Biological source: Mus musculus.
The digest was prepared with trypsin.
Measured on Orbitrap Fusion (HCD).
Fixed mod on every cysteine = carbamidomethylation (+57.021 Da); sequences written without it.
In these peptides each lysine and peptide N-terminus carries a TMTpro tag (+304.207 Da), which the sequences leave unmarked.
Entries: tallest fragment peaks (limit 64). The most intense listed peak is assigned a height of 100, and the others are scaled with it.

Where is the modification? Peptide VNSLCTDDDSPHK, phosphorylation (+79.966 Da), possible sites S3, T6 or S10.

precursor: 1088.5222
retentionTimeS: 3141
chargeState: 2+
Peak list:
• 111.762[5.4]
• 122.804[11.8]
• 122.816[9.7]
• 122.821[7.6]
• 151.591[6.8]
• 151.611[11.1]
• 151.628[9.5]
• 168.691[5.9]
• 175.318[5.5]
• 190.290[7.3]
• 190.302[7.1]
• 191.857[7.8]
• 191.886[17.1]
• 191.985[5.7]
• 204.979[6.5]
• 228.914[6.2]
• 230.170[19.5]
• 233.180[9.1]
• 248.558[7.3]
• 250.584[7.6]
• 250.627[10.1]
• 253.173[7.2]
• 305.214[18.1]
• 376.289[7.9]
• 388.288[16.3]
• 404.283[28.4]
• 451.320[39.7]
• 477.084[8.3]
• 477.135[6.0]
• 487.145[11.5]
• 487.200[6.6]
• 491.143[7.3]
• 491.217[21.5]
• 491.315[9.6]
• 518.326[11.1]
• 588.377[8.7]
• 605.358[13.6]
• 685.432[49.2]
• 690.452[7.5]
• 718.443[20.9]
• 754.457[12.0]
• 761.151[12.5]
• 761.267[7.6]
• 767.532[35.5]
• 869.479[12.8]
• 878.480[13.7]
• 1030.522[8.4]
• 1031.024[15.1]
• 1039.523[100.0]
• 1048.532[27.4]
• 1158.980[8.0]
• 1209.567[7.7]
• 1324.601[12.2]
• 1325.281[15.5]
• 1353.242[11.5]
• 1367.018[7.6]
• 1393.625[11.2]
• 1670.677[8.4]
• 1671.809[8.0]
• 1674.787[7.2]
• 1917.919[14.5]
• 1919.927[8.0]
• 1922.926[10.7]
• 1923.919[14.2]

There is a fit between b8 at 1209.567 and b9 at 1324.601 and S10, and none between b8 at 1209.567 and b9 at 1324.601 and T6. The signal assigned to b3 at 605.358, b4 at 718.443 and b5 at 878.480 is compatible with S10 and not with S3. The modified residue is S10: VNSLCTDDDS(+79.97)PHK.

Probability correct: 99%
Fragment assignments: 1039.523 = p-98^2+; 685.432 = y3; 451.320 = y1; 404.283 = b1; 718.443 = b4; 305.214 = cleaved tag; 878.480 = b5; 605.358 = b3; 869.479 = y5-98; 1324.601 = b9; 754.457 = y4-98; 1393.625 = b10-98; 518.326 = b2; 588.377 = y2; 376.289 = a1; 1209.567 = b8; 690.452 = a4